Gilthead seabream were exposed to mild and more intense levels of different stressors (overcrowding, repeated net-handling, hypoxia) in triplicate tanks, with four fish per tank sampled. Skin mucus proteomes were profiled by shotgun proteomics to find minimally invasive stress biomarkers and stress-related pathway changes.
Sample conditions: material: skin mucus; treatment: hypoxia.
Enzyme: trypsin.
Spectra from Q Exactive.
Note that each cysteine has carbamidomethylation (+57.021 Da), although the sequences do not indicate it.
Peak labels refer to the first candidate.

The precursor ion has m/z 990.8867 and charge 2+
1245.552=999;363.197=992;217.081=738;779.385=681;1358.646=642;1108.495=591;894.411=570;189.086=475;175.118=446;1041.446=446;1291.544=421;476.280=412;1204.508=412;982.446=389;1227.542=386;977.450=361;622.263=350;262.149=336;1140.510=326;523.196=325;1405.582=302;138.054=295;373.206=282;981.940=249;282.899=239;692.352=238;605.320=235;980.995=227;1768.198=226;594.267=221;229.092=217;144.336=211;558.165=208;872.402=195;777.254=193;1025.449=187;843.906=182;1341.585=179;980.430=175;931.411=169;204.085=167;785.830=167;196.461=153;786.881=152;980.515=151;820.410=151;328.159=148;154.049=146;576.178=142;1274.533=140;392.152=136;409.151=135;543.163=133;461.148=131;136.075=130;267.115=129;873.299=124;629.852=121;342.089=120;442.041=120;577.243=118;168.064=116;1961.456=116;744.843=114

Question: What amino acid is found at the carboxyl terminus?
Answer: R, arginine.

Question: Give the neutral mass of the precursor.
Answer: (m/z − 1.00728) × 2 = 1979.759 Da.

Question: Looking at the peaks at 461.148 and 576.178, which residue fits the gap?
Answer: gap=115.030; residue=aspartate (D); residue mass=115.027

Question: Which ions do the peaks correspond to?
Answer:
175.12 y1 +R
262.15 y2 +S
363.20 y3 +T
476.28 y4 +I
605.32 y5 +E
692.35 y6 +S
779.39 y7 +S
894.41 y8 +D
1041.45 y9 +M(ox)
1204.51 y10 +Y
1291.54 y11 +S
1405.58 y12 +N
217.08 b2 +SE
461.15 b4 +ED
576.18 b5 +D
777.25 b7 +NS
977.45 y9-CH4SO
1140.51 y10-CH4SO
1227.54 y11-CH4SO
1341.59 y12-CH4SO
558.17 b5-H2O
189.09 a2
136.08 immonium Y

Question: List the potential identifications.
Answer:
* SEEDDNSYM(ox)DSSEITSR (confidence 0.99)
Further peaks fit a co-eluting peptide: MYNNVLHQCEINSTTR, charge 2, m/z 990.46; its peaks: b3 409.15, b4 523.20, b5 622.26, y7 820.41, b7 872.40, y9 1108.50, y10 1245.55, y11 1358.65